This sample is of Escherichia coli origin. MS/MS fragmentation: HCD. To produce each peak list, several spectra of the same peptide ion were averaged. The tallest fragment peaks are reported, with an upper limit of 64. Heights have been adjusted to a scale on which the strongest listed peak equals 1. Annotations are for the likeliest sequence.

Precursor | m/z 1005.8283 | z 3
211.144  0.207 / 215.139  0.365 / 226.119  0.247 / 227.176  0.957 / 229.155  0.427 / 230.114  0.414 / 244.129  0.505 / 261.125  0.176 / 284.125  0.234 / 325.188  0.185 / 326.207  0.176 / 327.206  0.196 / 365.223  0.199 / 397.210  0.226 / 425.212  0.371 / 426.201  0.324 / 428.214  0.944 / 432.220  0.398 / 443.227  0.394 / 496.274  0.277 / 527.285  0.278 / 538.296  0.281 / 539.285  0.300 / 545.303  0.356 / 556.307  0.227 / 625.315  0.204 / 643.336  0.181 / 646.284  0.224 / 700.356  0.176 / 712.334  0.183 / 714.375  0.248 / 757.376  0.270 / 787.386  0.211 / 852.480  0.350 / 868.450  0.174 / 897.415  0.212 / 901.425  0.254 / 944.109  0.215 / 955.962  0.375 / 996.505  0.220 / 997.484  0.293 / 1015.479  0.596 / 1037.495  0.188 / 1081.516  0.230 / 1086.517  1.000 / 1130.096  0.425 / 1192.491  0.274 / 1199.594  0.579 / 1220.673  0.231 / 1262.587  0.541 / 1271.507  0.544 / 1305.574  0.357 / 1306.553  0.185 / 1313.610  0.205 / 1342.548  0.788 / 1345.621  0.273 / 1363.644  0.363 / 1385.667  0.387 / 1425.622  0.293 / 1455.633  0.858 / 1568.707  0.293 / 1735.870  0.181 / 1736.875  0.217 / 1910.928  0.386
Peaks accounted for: 700.356 -> y6; 787.386 -> y7; 901.425 -> y8; 1015.479 -> y9; 1086.517 -> y10; 1199.594 -> y11; 1385.667 -> y12; 1910.928 -> y17; 955.962 -> y17^2; 1037.495 -> y18^2; 1345.621 -> y24^2; 897.415 -> y24^3; 227.176 -> b2; 714.375 -> b7; 997.484 -> y9-H2O; 1313.610 -> y24-CH4SO^2; 712.334 -> PAEDLW internal
Sequence: IIVPGM[Oxidation]SDIYPAEDLWLANNSMGSHLR
Reliability: high, 90%
Source protein: Ribosomal protein S12 methylthiotransferase accessory factor YcaO (ycaO, P75838); Location: 385-411; Order not fixed by the main ion series: P4-S7, D8-I9, P11-L15, M22-R27